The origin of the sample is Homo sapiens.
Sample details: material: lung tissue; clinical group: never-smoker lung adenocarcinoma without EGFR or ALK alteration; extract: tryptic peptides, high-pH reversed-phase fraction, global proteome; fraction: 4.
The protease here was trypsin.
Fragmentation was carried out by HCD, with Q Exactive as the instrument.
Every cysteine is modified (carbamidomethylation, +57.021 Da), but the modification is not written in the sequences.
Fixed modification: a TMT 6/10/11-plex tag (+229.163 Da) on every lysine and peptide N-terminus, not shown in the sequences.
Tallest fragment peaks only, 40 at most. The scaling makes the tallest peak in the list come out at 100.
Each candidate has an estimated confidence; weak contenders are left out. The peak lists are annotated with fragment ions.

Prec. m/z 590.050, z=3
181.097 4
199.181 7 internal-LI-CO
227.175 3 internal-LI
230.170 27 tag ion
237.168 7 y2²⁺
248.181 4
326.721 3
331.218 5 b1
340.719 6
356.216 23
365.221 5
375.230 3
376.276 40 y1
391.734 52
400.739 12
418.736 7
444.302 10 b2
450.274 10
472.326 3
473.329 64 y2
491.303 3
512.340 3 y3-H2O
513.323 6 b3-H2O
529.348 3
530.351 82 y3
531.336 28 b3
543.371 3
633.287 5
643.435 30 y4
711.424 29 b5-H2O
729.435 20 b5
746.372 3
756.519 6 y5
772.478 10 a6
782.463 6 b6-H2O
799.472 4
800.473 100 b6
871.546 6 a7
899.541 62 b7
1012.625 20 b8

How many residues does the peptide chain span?
Length: 13 residues.

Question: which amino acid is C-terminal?
Lysine, symbol K.

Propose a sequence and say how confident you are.
TLSPTAVLILGPK
Est. probability: 99%

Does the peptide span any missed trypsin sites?
Zero missed sites.